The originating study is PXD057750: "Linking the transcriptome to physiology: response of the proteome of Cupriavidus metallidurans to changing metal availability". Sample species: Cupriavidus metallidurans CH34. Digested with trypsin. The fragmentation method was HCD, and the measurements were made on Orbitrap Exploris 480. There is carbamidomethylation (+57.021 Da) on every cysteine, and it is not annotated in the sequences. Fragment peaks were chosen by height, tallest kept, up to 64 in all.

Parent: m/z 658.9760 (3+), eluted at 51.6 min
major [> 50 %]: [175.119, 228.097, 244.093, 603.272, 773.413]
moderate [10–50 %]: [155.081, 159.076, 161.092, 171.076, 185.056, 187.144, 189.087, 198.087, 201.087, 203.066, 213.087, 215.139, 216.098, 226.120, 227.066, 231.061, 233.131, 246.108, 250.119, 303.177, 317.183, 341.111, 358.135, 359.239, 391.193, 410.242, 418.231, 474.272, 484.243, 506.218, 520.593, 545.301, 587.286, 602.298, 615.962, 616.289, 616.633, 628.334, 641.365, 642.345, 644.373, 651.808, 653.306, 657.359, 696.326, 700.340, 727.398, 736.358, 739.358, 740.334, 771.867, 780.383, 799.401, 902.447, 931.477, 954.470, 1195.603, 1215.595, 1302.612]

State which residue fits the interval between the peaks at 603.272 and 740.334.
The match is histidine (H): gap 137.062, residue mass 137.059.

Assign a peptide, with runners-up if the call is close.
TSGVEAQSGGFTIHPN(deam)TDR
Estimated confidence: 0.99

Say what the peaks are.
y1 = 175.12, y3 = 391.19, y4 = 506.22, y5 = 603.27, y6 = 740.33, y8 = 954.47, y11 = 1215.60, y12 = 1302.61, y12^2+ = 651.81, b2 = 189.09, b3 = 246.11, b2-H2O = 171.08, b3-H2O = 228.10, a2 = 161.09, prec-NH3^3+ = 653.31

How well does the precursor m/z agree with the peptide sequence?
The deviation from the calculated m/z of 658.9766 is -0.9 ppm.

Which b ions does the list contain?
b2 and b3.